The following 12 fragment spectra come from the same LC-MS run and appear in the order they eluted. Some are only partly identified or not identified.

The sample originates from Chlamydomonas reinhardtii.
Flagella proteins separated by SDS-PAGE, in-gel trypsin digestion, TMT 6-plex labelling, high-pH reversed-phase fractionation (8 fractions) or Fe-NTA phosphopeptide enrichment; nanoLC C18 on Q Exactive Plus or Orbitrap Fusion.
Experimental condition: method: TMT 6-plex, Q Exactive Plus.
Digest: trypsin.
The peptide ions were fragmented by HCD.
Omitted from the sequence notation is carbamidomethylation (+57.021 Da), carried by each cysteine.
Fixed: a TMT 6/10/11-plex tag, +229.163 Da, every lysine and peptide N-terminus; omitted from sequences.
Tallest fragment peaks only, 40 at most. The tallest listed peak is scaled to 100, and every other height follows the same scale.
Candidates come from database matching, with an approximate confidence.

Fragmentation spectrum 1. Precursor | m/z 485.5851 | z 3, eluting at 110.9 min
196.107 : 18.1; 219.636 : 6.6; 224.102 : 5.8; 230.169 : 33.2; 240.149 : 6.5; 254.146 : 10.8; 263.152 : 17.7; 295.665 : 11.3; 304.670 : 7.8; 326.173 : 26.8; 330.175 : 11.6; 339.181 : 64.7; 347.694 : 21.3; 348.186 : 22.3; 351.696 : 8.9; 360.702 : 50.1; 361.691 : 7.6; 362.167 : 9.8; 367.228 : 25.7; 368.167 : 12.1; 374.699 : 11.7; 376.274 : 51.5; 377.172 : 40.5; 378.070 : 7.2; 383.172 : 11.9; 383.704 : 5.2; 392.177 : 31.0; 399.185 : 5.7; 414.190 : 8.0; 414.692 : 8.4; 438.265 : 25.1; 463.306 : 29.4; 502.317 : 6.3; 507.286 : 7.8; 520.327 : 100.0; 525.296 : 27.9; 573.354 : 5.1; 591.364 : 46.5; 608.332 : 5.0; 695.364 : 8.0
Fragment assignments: 376.274 -> y1 +K, 463.306 -> y2 +S, 520.327 -> y3 +G, 591.364 -> y4 +A, 367.228 -> b1 +H, 438.265 -> b2 +A, 219.636 -> b2++, 525.296 -> b3 +S, 263.152 -> b3++, 502.317 -> y3-H2O, 573.354 -> y4-H2O, 507.286 -> b3-H2O, 254.146 -> b3-H2O++, 608.332 -> b4-H3PO4, 304.670 -> b4-H3PO4++, 695.364 -> b5-H3PO4, 348.186 -> b5-H3PO4++, 383.704 -> b6-H3PO4++, 230.169 -> cleaved tag
Best candidate: HAST[Phospho]SAAGSK, 0.70; else HASTS[Phospho]AAGSK, 0.25; else HAS[Phospho]TSAAGSK, 0.05
Taxon: Chlamydomonas reinhardtii
Observed mass: 1453.733 Da

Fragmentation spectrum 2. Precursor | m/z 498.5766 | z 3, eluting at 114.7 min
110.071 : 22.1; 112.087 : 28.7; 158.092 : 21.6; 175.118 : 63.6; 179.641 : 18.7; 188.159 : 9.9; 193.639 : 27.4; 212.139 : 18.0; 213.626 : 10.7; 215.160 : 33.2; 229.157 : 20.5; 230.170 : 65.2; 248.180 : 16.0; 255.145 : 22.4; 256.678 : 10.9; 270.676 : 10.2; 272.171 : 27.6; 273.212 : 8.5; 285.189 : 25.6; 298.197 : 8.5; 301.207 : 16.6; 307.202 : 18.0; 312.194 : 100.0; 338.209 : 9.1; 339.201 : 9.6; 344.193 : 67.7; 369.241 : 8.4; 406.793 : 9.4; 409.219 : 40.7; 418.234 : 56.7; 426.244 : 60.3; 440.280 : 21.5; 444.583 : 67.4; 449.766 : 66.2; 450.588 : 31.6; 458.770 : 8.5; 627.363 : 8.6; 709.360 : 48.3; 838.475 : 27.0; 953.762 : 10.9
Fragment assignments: 175.118 -> y1 +R, 272.171 -> y2 +P, 426.244 -> y4 +PG, 213.626 -> y4++, 709.360 -> y7 +PDA, 193.639 -> b1++ +R, 229.157 -> b2++ +A, 158.092 -> y1-NH3, 255.145 -> y2-NH3, 409.219 -> y4-NH3, 440.280 -> b2-NH3, 344.193 -> b4-H3PO4++, 112.087 -> imm(R-NH3), 230.170 -> cleaved tag
Best candidate: RAM[Oxidation]T[Phospho]PDAPGPR, 0.99
Theoretical neutral mass: 1492.7061 Da
Bond coverage: 6 of 10
Taxon: Chlamydomonas reinhardtii
Observed mass: 1492.708 Da
Order taken from the database: M3-T4, P5-A7, P8-G9

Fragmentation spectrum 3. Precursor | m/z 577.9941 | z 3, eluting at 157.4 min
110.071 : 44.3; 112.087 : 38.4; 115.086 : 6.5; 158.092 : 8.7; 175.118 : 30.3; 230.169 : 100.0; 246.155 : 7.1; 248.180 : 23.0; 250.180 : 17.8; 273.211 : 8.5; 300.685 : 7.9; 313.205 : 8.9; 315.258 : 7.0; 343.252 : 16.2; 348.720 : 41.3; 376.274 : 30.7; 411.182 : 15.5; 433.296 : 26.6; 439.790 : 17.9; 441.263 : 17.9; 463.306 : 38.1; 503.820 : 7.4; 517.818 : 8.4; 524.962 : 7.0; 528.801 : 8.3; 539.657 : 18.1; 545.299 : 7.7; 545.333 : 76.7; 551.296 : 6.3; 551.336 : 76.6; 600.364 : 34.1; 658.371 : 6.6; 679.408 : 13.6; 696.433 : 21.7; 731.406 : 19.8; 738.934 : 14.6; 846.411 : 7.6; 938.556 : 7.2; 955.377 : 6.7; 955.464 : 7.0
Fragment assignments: 376.274 -> y1 +K, 463.306 -> y2 +S, 600.364 -> y3 +H, 300.685 -> y3++, 938.556 -> y6 +PLQ, 343.252 -> b1 +L, 250.180 -> b2++ +R, 696.433 -> b4-H3PO4, 348.720 -> b4-H3PO4++, 517.818 -> b7-H3PO4++, 315.258 -> a1, 545.333 -> precursor-H3PO4+++, 110.071 -> imm(H), 112.087 -> imm(R-NH3), 230.169 -> cleaved tag
Best candidate: LRQS[Phospho]PLQHSK, 0.99
Theoretical neutral mass: 1730.9598 Da
Bond coverage: 6 of 9
Taxon: Chlamydomonas reinhardtii
Observed mass: 1730.960 Da
Order taken from the database: Q3-S4, P5-Q7

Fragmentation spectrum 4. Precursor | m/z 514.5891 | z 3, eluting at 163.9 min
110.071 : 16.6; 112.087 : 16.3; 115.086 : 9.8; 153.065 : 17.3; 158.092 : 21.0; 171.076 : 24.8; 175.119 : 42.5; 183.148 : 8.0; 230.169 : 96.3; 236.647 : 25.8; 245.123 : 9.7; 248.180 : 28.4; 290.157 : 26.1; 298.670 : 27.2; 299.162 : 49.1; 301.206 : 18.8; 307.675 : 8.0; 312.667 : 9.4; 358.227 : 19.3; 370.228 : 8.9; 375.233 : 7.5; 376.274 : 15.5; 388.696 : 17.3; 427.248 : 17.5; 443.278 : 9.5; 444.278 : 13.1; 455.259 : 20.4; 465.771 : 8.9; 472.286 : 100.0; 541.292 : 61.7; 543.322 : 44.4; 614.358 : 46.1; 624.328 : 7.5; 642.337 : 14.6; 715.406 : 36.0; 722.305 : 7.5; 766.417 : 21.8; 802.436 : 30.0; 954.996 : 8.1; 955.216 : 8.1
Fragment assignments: 175.119 -> y1 +R, 375.233 -> y3 +LS, 472.286 -> y4 +P, 236.647 -> y4++, 543.322 -> y5 +A, 614.358 -> y6 +A, 715.406 -> y7 +T, 802.436 -> y8 +S, 301.206 -> b1 +A, 358.227 -> b2 +G, 158.092 -> y1-NH3, 245.123 -> y2-NH3, 455.259 -> y4-NH3, 427.248 -> b3-H3PO4, 541.292 -> b4-H3PO4, 642.337 -> b5-H3PO4, 722.305 -> b5-H2O, 112.087 -> imm(R-NH3), 230.169 -> cleaved tag
Best candidate: AGS[Phospho]NTSTAAPLSR, 0.99
Theoretical neutral mass: 1540.7449 Da
Bond coverage: 9 of 12
Taxon: Chlamydomonas reinhardtii
Observed mass: 1540.745 Da
Order taken from the database: S3-T5, L11-S12

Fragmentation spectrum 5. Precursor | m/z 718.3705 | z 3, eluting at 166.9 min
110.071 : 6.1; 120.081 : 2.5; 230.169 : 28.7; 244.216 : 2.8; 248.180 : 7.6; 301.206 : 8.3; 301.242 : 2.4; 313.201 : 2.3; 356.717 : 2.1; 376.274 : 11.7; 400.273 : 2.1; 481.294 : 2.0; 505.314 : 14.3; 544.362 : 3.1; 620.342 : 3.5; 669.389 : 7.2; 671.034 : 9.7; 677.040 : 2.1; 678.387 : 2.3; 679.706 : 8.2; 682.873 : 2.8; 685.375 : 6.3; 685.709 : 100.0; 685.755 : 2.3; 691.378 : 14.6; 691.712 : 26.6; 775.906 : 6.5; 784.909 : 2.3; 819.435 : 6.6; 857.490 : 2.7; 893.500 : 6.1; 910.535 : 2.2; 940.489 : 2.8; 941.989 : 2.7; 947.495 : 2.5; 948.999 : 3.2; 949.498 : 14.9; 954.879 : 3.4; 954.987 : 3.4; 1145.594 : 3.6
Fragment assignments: 376.274 -> y1 +K, 505.314 -> y2 +E, 620.342 -> y3 +D, 691.378 -> y4 +A, 819.435 -> y5 +Q, 947.495 -> y6 +Q, 1145.594 -> y8 +PT, 400.273 -> b2 +VA, 784.909 -> y12-H3PO4++, 313.201 -> b4-H2O++, 356.717 -> b5-H3PO4++, 682.873 -> b11-H3PO4++, 775.906 -> b13-H3PO4++, 301.242 -> a1, 685.709 -> precursor-H3PO4+++, 230.169 -> cleaved tag
Best candidate: VASRS[Phospho]PTPTQQADEK, 0.65; else VAS[Phospho]RSPTPTQQADEK, 0.30
Taxon: Chlamydomonas reinhardtii
Observed mass: 2152.090 Da

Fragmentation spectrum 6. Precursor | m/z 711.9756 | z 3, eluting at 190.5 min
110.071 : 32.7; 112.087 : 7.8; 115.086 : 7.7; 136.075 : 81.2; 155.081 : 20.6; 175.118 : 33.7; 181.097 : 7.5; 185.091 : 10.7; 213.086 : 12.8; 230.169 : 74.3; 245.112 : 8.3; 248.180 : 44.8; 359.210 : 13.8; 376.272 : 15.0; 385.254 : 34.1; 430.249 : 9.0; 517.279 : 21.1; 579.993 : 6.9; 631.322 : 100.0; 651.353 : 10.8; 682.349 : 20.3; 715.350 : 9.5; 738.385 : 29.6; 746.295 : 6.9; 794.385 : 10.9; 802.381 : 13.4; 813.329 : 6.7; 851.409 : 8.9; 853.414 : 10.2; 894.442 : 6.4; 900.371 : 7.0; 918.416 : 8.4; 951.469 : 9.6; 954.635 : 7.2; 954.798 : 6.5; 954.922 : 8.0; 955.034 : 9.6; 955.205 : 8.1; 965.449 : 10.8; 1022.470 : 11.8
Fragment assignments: 175.118 -> y1 +R, 385.254 -> y3 +PL, 813.329 -> y7, 359.210 -> b1 +E, 430.249 -> b2 +A, 517.279 -> b3 +S, 631.322 -> b4 +N, 794.385 -> b5 +Y, 851.409 -> b6 +G, 965.449 -> b8 +GG, 1022.470 -> b9 +G, 715.350 -> y7-H3PO4, 802.381 -> y8-H3PO4, 155.081 -> internal GP, 185.091 -> internal PD-CO, 213.086 -> internal PD, 112.087 -> imm(R-NH3), 136.075 -> imm(Y), 230.169 -> cleaved tag
Best candidate: EASNYGGGGPDSGGM[Oxidation]S[Phospho]PLR, 0.99
Theoretical neutral mass: 2132.9037 Da
Bond coverage: 11 of 18
Taxon: Chlamydomonas reinhardtii
Observed mass: 2132.905 Da
Order taken from the database: P10-S12, G13-S16, P17-L18

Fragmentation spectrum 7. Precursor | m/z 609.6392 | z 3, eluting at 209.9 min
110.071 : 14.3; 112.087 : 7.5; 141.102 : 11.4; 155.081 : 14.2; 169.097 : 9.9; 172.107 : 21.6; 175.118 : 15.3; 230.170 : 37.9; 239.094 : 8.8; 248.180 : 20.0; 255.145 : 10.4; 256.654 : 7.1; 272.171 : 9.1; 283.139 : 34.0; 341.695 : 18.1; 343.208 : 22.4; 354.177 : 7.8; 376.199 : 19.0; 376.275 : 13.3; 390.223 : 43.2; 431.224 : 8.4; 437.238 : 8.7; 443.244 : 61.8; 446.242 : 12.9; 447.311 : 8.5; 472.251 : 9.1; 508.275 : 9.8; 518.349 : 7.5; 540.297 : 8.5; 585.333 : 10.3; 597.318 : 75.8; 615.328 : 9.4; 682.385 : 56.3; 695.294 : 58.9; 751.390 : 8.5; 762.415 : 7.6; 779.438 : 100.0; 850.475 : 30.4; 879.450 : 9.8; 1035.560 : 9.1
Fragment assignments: 175.118 -> y1 +R, 272.171 -> y2 +P, 343.208 -> y3 +A, 172.107 -> y3++, 472.251 -> y4 +E, 585.333 -> y5 +L, 682.385 -> y6 +P, 341.695 -> y6++, 779.438 -> y7 +P, 390.223 -> y7++, 850.475 -> y8 +A, 1035.560 -> y10 +GQ, 695.294 -> b5, 255.145 -> y2-NH3, 762.415 -> y7-NH3, 443.244 -> b3-H3PO4, 540.297 -> b4-H3PO4, 597.318 -> b5-H3PO4, 751.390 -> b7-H3PO4, 879.450 -> b8-H3PO4, 141.102 -> internal AP-CO, 155.081 -> internal PG, 169.097 -> internal AP, 283.139 -> internal PGQ, 354.177 -> internal PGQA, 437.238 -> internal PPLE, 508.275 -> internal PPLEA, 112.087 -> imm(R-NH3), 230.170 -> cleaved tag
Best candidate: SGS[Phospho]PGPGQAPPLEAPR, 0.90; else S[Phospho]GSPGPGQAPPLEAPR, 0.10
Theoretical neutral mass: 1825.8927 Da
Bond coverage: 10 of 15
Taxon: Chlamydomonas reinhardtii
Observed mass: 1825.896 Da
Order taken from the database: S1-G5, G7-Q8

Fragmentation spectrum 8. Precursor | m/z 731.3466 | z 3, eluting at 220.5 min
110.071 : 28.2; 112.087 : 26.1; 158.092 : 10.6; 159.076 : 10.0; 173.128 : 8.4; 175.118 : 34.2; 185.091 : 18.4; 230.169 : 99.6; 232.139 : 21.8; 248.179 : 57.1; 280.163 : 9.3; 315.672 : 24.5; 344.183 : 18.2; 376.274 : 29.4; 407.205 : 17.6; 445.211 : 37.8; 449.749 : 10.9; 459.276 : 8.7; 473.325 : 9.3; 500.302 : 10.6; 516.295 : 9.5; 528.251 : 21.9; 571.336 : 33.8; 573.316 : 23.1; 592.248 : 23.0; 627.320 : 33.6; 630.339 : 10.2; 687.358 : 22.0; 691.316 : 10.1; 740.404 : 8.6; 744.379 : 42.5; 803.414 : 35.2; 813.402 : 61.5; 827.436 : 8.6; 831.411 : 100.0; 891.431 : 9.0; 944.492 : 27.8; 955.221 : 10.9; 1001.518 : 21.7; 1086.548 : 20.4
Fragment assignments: 175.118 -> y1 +R, 232.139 -> y2 +G, 459.276 -> b3 +GTA, 516.295 -> b4 +G, 573.316 -> b5 +G, 630.339 -> b6 +G, 687.358 -> b7 +G, 744.379 -> b8 +G, 831.411 -> b9 +S, 944.492 -> b10 +L, 1001.518 -> b11 +G, 158.092 -> y1-NH3, 445.211 -> y5-H3PO4, 592.248 -> y6-H3PO4, 691.316 -> y7-H3PO4, 891.431 -> y9-H3PO4, 813.402 -> b9-H2O, 803.414 -> a9, 159.076 -> internal GT, 112.087 -> imm(R-NH3), 230.169 -> cleaved tag
Best candidate: GTAGGGGGSLGTTSLVM[Oxidation]GSS[Phospho]GR, 0.65; else GTAGGGGGSLGTTSLVM[Oxidation]GS[Phospho]SGR, 0.35
Taxon: Chlamydomonas reinhardtii
Observed mass: 2191.018 Da

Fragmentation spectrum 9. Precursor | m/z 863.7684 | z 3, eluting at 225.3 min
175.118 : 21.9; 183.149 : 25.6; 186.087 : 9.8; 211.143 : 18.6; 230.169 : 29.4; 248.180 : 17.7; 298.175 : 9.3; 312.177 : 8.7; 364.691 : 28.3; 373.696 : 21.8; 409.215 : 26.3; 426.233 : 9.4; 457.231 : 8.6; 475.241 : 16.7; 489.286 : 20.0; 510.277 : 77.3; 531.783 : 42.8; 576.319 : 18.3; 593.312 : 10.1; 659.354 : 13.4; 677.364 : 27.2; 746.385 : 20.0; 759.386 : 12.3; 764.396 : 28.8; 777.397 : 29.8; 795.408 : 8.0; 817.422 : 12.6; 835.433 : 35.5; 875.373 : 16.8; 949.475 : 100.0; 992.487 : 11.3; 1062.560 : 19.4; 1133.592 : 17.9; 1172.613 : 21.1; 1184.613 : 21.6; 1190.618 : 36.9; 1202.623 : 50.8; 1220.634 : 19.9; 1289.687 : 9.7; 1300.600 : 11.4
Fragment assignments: 175.118 -> y1 +R, 312.177 -> y2 +H, 510.277 -> y4 +PT, 875.373 -> y7 +PST[Phospho], 1300.600 -> y11, 489.286 -> b3 +TSA, 576.319 -> b4 +S, 677.364 -> b5 +T, 764.396 -> b6 +S, 835.433 -> b7 +A, 949.475 -> b8 +N, 1062.560 -> b9 +L, 1133.592 -> b10 +A, 1190.618 -> b11 +G, 1289.687 -> b12 +V, 593.312 -> y5-H3PO4, 777.397 -> y7-H3PO4, 992.487 -> y9-H3PO4, 1202.623 -> y11-H3PO4, 659.354 -> b5-H2O, 746.385 -> b6-H2O, 817.422 -> b7-H2O, 1172.613 -> b11-H2O, 183.149 -> internal PL-CO, 186.087 -> internal AN, 211.143 -> internal PL, 298.175 -> internal PLS, 426.233 -> internal PLSQ, 230.169 -> cleaved tag
Best candidate: TSASTSANLAGVPLSQPST[Phospho]PTHR, 0.95
Theoretical neutral mass: 2588.2798 Da
Bond coverage: 14 of 22
Taxon: Chlamydomonas reinhardtii
Observed mass: 2588.283 Da
Order taken from the database: T1-A3, P13-Q16, P17-T19, P20-T21

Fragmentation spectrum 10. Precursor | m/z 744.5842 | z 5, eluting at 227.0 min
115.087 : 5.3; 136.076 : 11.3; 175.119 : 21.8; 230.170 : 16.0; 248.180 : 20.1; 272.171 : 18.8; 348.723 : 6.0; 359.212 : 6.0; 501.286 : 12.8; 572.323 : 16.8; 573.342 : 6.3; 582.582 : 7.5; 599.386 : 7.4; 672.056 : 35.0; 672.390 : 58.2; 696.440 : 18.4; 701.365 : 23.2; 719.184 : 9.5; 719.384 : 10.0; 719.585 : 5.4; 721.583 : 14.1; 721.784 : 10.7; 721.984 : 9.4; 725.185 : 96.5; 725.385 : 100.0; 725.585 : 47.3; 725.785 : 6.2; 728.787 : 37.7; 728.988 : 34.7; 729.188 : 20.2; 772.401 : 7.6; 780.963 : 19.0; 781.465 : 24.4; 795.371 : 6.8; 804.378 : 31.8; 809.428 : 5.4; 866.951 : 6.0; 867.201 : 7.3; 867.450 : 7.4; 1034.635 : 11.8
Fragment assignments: 175.119 -> y1 +R, 599.386 -> y5, 696.440 -> y6 +P, 348.723 -> y6++, 1034.635 -> y10, 780.963 -> y15++, 672.056 -> y19+++, 359.212 -> b1 +E, 501.286 -> b3 +AA, 572.323 -> b4 +A, 701.365 -> b5 +E, 772.401 -> b6 +A, 804.378 -> b14-H3PO4++, 136.076 -> imm(Y), 230.170 -> cleaved tag, 672.390 -> y19+++ iso1, 781.465 -> y15++ iso1
Best candidate: EAAAEASSYADRSS[Phospho]PAERPSVSRPGALPPILTR, 0.30; else EAAAEAS[Phospho]SYADRSSPAERPSVSRPGALPPILTR, 0.25; else EAAAEASS[Phospho]YADRSSPAERPSVSRPGALPPILTR, 0.15; else EAAAEASSY[Phospho]ADRSSPAERPSVSRPGALPPILTR, 0.10
Observed mass: 3717.885 Da

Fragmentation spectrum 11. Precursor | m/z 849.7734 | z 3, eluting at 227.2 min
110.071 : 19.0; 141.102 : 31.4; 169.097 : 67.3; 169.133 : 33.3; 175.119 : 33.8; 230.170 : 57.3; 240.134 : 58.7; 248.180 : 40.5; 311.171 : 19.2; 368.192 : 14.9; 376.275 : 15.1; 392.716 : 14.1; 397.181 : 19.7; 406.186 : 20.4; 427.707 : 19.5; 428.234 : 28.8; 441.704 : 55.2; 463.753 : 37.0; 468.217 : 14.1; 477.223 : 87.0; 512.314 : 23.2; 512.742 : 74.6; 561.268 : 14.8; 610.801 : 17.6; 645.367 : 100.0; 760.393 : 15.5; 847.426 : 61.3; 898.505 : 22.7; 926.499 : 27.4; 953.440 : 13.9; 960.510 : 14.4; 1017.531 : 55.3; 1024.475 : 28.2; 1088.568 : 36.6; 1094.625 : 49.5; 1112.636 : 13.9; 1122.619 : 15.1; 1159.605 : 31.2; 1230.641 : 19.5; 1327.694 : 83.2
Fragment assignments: 175.119 -> y1 +R, 645.367 -> y7, 760.393 -> y8 +D, 847.426 -> y9 +S, 960.510 -> y10 +I, 1017.531 -> y11 +G, 1088.568 -> y12 +A, 1159.605 -> y13 +A, 1230.641 -> y14 +A, 1327.694 -> y15 +P, 406.186 -> b6++, 441.704 -> b7++ +A, 953.440 -> b8 +A, 477.223 -> b8++, 1024.475 -> b9 +A, 512.742 -> b9++, 561.268 -> b10++ +P, 610.801 -> b11++ +V, 512.314 -> b3-H3PO4, 397.181 -> b6-H2O++, 392.716 -> b7-H3PO4++, 428.234 -> b8-H3PO4++, 468.217 -> b8-H2O++, 926.499 -> b9-H3PO4, 463.753 -> b9-H3PO4++, 1122.619 -> b11-H3PO4, 141.102 -> internal AP-CO, 169.097 -> internal AP, 240.134 -> internal AAP, 311.171 -> internal AAAP, 368.192 -> internal PAAAG, 230.170 -> cleaved tag
Best candidate: RGS[Phospho]GSGAAAPVPAAAGISDSGGVLGR, 0.50; else RGSGS[Phospho]GAAAPVPAAAGISDSGGVLGR, 0.40
Taxon: Chlamydomonas reinhardtii
Observed mass: 2546.298 Da

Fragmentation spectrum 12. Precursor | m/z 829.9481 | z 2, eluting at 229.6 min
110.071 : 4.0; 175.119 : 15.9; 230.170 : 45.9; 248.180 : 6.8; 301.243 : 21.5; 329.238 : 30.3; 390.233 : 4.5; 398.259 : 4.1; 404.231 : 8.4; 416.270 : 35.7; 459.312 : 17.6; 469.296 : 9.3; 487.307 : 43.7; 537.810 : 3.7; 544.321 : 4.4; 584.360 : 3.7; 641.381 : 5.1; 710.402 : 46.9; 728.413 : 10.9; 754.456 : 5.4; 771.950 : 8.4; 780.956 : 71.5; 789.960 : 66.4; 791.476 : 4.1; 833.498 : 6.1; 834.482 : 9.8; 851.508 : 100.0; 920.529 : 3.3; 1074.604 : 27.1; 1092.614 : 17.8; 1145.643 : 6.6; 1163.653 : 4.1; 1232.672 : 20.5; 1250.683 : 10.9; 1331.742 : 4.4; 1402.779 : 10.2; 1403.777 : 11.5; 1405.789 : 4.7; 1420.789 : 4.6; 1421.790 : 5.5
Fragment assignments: 175.119 -> y1 +R, 544.321 -> y6, 754.456 -> y8 +PL, 851.508 -> y9 +P, 329.238 -> b1 +V, 416.270 -> b2 +S, 487.307 -> b3 +A, 584.360 -> b4 +P, 641.381 -> b5 +G, 834.482 -> y9-NH3, 920.529 -> y10-H3PO4, 537.810 -> y12-H3PO4++, 1232.672 -> y14-H3PO4, 398.259 -> b2-H2O, 469.296 -> b3-H2O, 710.402 -> b6-H3PO4, 1074.604 -> b10-H3PO4, 1145.643 -> b11-H3PO4, 301.243 -> a1, 459.312 -> a3, 780.956 -> precursor-H3PO4++, 230.170 -> cleaved tag
Best candidate: VSAPGS[Phospho]PPLGAGLAR, 0.98
Theoretical neutral mass: 1657.8756 Da
Bond coverage: 9 of 14
Taxon: Chlamydomonas reinhardtii
Observed mass: 1657.882 Da
Order taken from the database: P8-L9, G10-A14